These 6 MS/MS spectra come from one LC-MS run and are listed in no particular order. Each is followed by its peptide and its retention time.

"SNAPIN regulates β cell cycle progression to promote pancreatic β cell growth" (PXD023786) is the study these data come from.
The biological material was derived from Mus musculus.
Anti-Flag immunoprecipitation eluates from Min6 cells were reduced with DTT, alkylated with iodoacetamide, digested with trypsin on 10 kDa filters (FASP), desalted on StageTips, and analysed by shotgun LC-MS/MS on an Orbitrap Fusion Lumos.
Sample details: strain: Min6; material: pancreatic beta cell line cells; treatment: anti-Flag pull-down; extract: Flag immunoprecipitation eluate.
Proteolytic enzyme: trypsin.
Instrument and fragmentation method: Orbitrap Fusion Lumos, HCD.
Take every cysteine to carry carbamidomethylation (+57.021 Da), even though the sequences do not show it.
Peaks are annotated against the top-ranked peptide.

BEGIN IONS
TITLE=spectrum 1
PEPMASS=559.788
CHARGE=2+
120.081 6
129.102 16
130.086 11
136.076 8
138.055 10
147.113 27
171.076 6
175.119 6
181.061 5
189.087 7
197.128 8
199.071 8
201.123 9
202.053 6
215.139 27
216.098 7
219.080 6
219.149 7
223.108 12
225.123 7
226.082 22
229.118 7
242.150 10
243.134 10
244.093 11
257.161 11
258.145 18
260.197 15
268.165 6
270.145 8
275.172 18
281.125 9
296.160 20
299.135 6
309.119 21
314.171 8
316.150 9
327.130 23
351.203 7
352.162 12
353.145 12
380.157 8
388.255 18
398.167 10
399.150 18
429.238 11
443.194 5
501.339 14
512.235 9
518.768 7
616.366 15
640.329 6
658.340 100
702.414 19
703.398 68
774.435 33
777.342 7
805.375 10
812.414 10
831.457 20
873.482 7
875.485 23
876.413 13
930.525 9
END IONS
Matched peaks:
- y6, 703.40
- y7, 774.44
- y1, 147.11
- b3-H2O, 327.13
- y8, 875.49
- b2-H2O, 226.08
- y3, 388.26
- y2, 275.17
- b4-NH3, 399.15
- y2-NH3, 258.15
- y1-H2O, 129.10
- y5, 616.37
- y4, 501.34
- y2-H2O, 257.16
- b2, 244.09
- y1-NH3, 130.09
- y8-H2O^2+, 429.24
- b4-H2O, 398.17
- internal SDI, 316.15
- a2, 216.10
Leading candidate: ENTASDILQK
Probability correct: 0.99
Another precursor seems to contribute: ELAM[+15.9949]PGEDLK/2 at m/z 559.77, with b2 243.13, y2 260.20, b3 314.17, y6 658.34, y7 805.38, y8 876.41
Elution time: 32.7 minutes

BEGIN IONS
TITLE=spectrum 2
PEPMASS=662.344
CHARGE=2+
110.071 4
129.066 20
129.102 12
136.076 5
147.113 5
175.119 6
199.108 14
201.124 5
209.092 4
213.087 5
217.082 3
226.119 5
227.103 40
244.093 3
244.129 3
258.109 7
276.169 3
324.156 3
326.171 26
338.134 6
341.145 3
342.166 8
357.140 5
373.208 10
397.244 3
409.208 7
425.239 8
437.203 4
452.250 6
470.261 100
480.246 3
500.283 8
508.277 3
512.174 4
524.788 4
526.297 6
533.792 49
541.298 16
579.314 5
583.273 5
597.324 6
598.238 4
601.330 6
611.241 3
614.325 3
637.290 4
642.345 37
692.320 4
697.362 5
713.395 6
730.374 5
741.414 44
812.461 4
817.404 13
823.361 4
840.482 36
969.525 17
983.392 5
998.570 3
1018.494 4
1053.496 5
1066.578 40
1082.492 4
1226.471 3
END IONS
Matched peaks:
- y4, 470.26
- y10^2+, 533.79
- y7, 741.41
- internal EP, 227.10
- y10, 1066.58
- y6, 642.35
- y8, 840.48
- internal PEV, 326.17
- b2, 129.07
- y9, 969.53
- y5, 541.30
- internal EP-CO, 199.11
- y1-H2O, 129.10
- y3, 373.21
- internal PEVV, 425.24
- b3, 258.11
- internal PEVVTA, 597.32
- y4-H2O, 452.25
- internal VT, 201.12
- y1, 147.11
- b6, 583.27
- y10-H2O^2+, 524.79
- internal EP-H2O, 209.09
- internal PPE, 324.16
Leading candidate: GAEPEVVTAPPEK
Probability correct: 0.99
Elution time: 35.2 minutes

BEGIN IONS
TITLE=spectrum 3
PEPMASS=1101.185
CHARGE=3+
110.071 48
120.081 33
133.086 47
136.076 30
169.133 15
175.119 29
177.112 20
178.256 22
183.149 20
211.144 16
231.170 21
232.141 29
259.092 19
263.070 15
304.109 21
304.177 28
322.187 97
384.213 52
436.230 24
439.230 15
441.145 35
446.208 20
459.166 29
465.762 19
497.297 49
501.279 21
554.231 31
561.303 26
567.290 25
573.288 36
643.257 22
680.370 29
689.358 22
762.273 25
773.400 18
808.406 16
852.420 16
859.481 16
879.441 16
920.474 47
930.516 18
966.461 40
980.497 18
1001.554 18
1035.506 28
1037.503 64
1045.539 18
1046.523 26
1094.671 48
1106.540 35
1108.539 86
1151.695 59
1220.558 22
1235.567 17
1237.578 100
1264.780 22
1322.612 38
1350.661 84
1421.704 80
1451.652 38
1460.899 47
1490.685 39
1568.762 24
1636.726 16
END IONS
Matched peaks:
- b3, 322.19
- Imm-H, 110.07
- y7, 920.47
- y29^2+, 1490.69
- y11, 1322.61
- y12, 1451.65
- y4, 573.29
- y9, 1106.54
- Imm-F, 120.08
- y1, 175.12
- y8, 1035.51
- b3-H2O, 304.18
- y3, 436.23
- b12^2+, 501.28
- b11^2+, 465.76
- b11, 930.52
- y6, 773.40
- b12, 1001.55
- y10, 1235.57
- b10, 859.48
- y14, 1636.73
Leading candidate: ALHPAAAGVAAAASTEFENAESEADFSIHFNR
Probability correct: 0.99
Elution time: 109.0 minutes

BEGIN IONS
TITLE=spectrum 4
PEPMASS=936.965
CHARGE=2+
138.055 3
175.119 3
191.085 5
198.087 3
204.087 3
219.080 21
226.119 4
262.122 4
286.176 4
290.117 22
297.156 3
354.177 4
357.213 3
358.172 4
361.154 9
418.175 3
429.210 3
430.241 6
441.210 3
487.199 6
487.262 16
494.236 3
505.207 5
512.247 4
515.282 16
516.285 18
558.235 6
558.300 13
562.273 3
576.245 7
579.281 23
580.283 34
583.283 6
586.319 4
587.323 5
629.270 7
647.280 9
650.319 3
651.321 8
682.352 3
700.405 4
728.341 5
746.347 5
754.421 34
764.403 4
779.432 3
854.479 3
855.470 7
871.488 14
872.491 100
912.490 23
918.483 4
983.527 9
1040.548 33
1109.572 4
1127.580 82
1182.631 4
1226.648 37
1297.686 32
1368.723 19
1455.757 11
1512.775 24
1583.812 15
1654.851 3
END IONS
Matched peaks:
- y13, 1127.58
- y14, 1226.65
- y8, 754.42
- y12, 1040.55
- y15, 1297.69
- y18, 1512.78
- y10, 912.49
- b3, 290.12
- b2, 219.08
- y16, 1368.72
- y5, 487.26
- y19, 1583.81
- y6, 558.30
- y17, 1455.76
- y11, 983.53
- b8, 647.28
- b4, 361.15
- b7, 576.25
- b8-H2O, 629.27
- y9, 855.47
- b6-H2O, 487.20
- b7-H2O, 558.24
- b8-CH4SO, 583.28
- y4, 430.24
- b6, 505.21
- a2, 191.09
- b9-H2O, 728.34
- b9, 746.35
- y13-H2O, 1109.57
- a3, 262.12
- b3-CH4SO, 226.12
- b7-CH4SO, 512.25
- b5-CH4SO, 354.18
- b5, 418.18
- y20, 1654.85
- b4-CH4SO, 297.16
- b9-CH4SO, 682.35
- y1, 175.12
- b6-CH4SO, 441.21
Leading candidate: M[+15.9949]AAAGSAAVSGAGTPVAGPTGR
Probability correct: 0.99
Elution time: 36.2 minutes

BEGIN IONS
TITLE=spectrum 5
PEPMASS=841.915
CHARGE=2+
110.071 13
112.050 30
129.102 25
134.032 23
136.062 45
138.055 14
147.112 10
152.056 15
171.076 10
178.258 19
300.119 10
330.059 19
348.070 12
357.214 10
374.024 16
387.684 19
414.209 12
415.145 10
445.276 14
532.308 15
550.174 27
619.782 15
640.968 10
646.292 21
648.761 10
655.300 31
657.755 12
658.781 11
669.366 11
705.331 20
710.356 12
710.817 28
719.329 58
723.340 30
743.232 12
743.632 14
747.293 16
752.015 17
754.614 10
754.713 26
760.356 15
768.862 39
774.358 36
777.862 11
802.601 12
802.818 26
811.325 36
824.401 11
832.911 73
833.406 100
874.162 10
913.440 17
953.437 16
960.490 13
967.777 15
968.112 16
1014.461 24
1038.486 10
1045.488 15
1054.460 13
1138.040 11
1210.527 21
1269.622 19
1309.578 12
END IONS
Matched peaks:
- p-NH3^2+, 833.41
- p-H2O^2+, 832.91
- b12^2+, 719.33
- b13^2+, 768.86
- b11^2+, 655.30
- b6, 723.34
- b12-NH3^2+, 710.82
- y1-H2O, 129.10
- b8, 1014.46
- b11-H2O^2+, 646.29
- b6-H2O, 705.33
- y11, 1269.62
- b10^2+, 619.78
- y5, 532.31
- b13-NH3^2+, 760.36
- y4, 445.28
- Imm-H, 110.07
- y8, 960.49
- b11, 1309.58
- b3, 414.21
- y6, 669.37
- y3-NH3, 357.21
- y1, 147.11
Leading candidate: QERPPDYQHSAQVK
Probability correct: 0.99
Elution time: 18.2 minutes

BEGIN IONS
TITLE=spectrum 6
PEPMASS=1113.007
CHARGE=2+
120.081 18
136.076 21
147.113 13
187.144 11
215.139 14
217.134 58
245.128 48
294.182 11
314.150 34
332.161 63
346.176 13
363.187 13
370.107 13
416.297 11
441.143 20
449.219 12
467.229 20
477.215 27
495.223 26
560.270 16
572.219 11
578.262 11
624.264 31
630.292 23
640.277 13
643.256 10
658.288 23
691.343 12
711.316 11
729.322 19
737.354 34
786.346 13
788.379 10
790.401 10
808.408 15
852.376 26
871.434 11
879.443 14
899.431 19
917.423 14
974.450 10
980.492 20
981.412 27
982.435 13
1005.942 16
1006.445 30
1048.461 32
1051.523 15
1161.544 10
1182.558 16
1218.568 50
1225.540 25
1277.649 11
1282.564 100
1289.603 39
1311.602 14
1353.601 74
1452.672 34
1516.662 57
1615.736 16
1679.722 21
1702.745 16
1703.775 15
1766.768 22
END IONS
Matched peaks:
- y11, 1282.56
- y12, 1353.60
- internal PFS, 332.16
- y13, 1516.66
- y11-CH4SO, 1218.57
- y12-CH4SO, 1289.60
- y6, 737.35
- y13-CH4SO, 1452.67
- internal PFS-H2O, 314.15
- y9-CH4SO, 1048.46
- y5, 624.26
- y17^2+ isotope, 1006.45
- y8, 981.41
- y7, 852.38
- internal PFSY, 495.22
- y10, 1225.54
- internal PFSYY, 658.29
- y15, 1766.77
- Imm-Y, 136.08
- y14, 1679.72
- internal PFSYYA, 729.32
- Imm-F, 120.08
- y17^2+, 1005.94
- y5-CH4SO, 560.27
- y14-CH4SO, 1615.74
- b2, 215.14
- y8-CH4SO, 917.42
- internal TPF, 346.18
- y1, 147.11
- y3, 363.19
- b6-H2O, 691.34
- a2, 187.14
- b3-H2O, 294.18
- y10-CH4SO, 1161.54
- y7-CH4SO, 788.38
Leading candidate: ITPFSYYAGIMEDIM[+15.9949]NSEK
Probability correct: 0.99
Elution time: 106.7 minutes